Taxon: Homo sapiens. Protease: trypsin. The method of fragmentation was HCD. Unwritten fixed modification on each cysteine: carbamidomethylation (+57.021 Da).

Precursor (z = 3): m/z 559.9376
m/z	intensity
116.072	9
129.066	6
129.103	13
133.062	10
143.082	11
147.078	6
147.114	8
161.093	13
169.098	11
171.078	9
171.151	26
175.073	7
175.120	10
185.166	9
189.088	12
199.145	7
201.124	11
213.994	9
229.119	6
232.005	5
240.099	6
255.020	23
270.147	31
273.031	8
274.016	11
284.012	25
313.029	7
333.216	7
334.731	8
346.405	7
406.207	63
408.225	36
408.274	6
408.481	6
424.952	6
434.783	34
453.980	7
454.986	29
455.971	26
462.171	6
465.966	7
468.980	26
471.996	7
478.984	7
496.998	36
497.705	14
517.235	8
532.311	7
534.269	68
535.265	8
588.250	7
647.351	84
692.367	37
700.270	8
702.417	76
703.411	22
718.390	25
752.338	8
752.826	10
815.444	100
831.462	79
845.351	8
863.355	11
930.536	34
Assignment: SSVNSMEQPALQGSSR
Estimated probability: 90%
Could also be: none close
Modified residues: none; Formula: C66H112N22O27S; Calculated monoisotopic mass: 1676.7788 Da; Intensity explained: 35%; Species: Homo sapiens; Neutral mass: 1676.791 Da
Explained peaks:
147.078 a(2)
175.073 b(2)
175.120 y(1)
406.207 y(4)
408.225 y(8)++
462.171 internal-NSME
534.269 y(5)
588.250 b(6)-H2O
647.351 y(6)
718.390 y(7)
815.444 y(8)
845.351 b(8)-H2O
863.355 b(8)